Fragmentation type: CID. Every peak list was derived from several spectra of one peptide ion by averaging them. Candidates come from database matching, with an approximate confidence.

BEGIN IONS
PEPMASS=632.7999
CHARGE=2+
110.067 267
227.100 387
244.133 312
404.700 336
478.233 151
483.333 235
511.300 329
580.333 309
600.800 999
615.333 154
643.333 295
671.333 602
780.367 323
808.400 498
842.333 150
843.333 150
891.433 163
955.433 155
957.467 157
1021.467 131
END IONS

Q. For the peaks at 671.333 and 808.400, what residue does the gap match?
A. Observed difference: 137.067. Matching residue: histidine (H). Residue mass: 137.059.

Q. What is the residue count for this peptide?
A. A total of 10 residues.

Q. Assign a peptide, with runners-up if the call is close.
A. SRPGLC(cam)HM(ox)YK (very strong)

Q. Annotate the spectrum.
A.
* 404.700 = b7++
* 511.300 = b5
* 600.800 = precursor-CH4SO++
* 643.333 = a6
* 671.333 = b6
* 808.400 = b7
* 891.433 = b8-CH4SO
* 955.433 = b8
* 957.467 = y8-CH4SO
* 1021.467 = y8

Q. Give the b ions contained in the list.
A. b5, b6, b7 and b8.

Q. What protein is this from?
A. Myelin basic protein (Mbp, P02688), residues 76 to 85.

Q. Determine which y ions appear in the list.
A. y8.

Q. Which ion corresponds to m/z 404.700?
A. That's b7++ at m/z 404.700, in other words the first 7 residues (SRPGLCH), charge 2+.